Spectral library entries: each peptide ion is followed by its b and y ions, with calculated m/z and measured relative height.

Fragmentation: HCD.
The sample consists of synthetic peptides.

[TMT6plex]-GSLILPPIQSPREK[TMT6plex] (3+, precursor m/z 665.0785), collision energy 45
pic 287.192 intensité 11 b1
pic 374.224 intensité 44 b2
pic 376.276 intensité 16 y1
pic 379.740 intensité 4 y4++
pic 423.256 intensité 2 y5++
pic 487.308 intensité 100 b3
pic 505.318 intensité 10 y2
pic 592.353 intensité 11 y8++
pic 600.392 intensité 94 b4
pic 640.880 intensité 21 y9++
pic 697.422 intensité 2 y10++
pic 713.476 intensité 48 b5
pic 758.472 intensité 9 y4
pic 810.506 intensité 2 y12++
pic 845.504 intensité 5 y5
pic 973.563 intensité 4 y6
pic 1086.647 intensité 3 y7
pic 1183.700 intensité 17 y8
pic 1280.752 intensité 36 y9
pic 1393.836 intensité 6 y10
pic 1506.921 intensité 2 y11

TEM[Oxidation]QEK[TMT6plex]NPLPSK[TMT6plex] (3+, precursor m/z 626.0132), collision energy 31
pic 231.098 intensité 1 b2
pic 280.684 intensité 6 y3++
pic 376.276 intensité 7 y1
pic 463.308 intensité 4 y2
pic 496.750 intensité 2 b6++
pic 553.771 intensité 5 b7++
pic 560.361 intensité 100 y3
pic 602.297 intensité 4 b8++
pic 658.840 intensité 42 b9++
pic 673.445 intensité 2 y4
pic 770.497 intensité 6 y5
pic 884.540 intensité 1 y6
pic 992.492 intensité 1 b6
pic 1106.535 intensité 3 b7

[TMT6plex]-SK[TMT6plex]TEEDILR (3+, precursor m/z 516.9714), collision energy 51
pic 175.119 intensité 100 y1
pic 288.203 intensité 12 y2
pic 317.202 intensité 9 b1
pic 337.734 intensité 2 b2++
pic 388.258 intensité 4 b3++
pic 401.287 intensité 44 y3
pic 452.779 intensité 13 b4++
pic 516.314 intensité 11 y4
pic 517.300 intensité 11 b5++
pic 574.814 intensité 28 b6++
pic 645.357 intensité 6 y5
pic 774.399 intensité 3 y6
pic 875.447 intensité 6 y7
pic 1148.620 intensité 1 b6

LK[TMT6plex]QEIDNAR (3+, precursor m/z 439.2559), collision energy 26
pic 175.119 intensité 7 y1
pic 236.178 intensité 10 b2++
pic 246.156 intensité 6 y2
pic 294.659 intensité 4 y5++
pic 300.208 intensité 16 b3++
pic 360.199 intensité 26 y3
pic 364.729 intensité 12 b4++
pic 423.209 intensité 5 y7++
pic 471.349 intensité 100 b2
pic 475.226 intensité 61 y4
pic 588.310 intensité 63 y5
pic 599.408 intensité 12 b3
pic 601.838 intensité 31 y8++
pic 717.353 intensité 39 y6
pic 728.450 intensité 10 b4
pic 845.411 intensité 10 y7

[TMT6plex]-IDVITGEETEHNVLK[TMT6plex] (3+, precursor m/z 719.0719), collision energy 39
pic 343.254 intensité 15 b1
pic 376.276 intensité 79 y1
pic 420.269 intensité 33 y5++
pic 458.281 intensité 57 b2
pic 484.790 intensité 2 y6++
pic 489.360 intensité 100 y2
pic 535.314 intensité 4 y7++
pic 557.350 intensité 48 b3
pic 588.428 intensité 54 y3
pic 599.835 intensité 2 y8++
pic 670.434 intensité 51 b4
pic 692.867 intensité 2 y10++
pic 702.471 intensité 71 y4
pic 727.372 intensité 14 b11++
pic 771.481 intensité 20 b5
pic 784.394 intensité 20 b12++
pic 799.933 intensité 1 y12++
pic 828.503 intensité 15 b6
pic 833.928 intensité 5 b13++
pic 839.530 intensité 18 y5
pic 849.467 intensité 1 y13++
pic 890.470 intensité 1 b14++
pic 906.981 intensité 1 y14++
pic 957.545 intensité 22 b7
pic 968.573 intensité 3 y6
pic 1069.620 intensité 2 y7
pic 1086.588 intensité 15 b8
pic 1187.636 intensité 10 b9
pic 1198.663 intensité 1 y8
pic 1316.678 intensité 18 b10
pic 1485.775 intensité 1 y11

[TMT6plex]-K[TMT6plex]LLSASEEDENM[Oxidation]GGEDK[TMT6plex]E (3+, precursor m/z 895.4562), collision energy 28
pic 350.760 intensité 12 b2++
pic 407.302 intensité 24 b3++
pic 450.818 intensité 12 b4++
pic 486.336 intensité 18 b5++
pic 505.318 intensité 59 y2
pic 505.737 intensité 12 y7++
pic 529.852 intensité 18 b6++
pic 562.758 intensité 18 y8++
pic 587.428 intensité 6 b1
pic 594.374 intensité 35 b7++
pic 620.345 intensité 35 y3
pic 658.895 intensité 41 b8++
pic 716.408 intensité 94 b9++
pic 749.388 intensité 18 y4
pic 780.930 intensité 59 b10++
pic 806.409 intensité 29 y5
pic 813.596 intensité 6 b3
pic 837.951 intensité 65 b11++
pic 863.431 intensité 100 y6
pic 911.469 intensité 35 b12++
pic 939.980 intensité 12 b13++
pic 971.665 intensité 6 b5
pic 1010.466 intensité 12 y7
pic 1033.012 intensité 6 b15++
pic 1090.525 intensité 12 b16++
pic 1124.509 intensité 12 y8
pic 1187.740 intensité 6 b7
pic 1253.552 intensité 6 y9
pic 1316.783 intensité 6 b8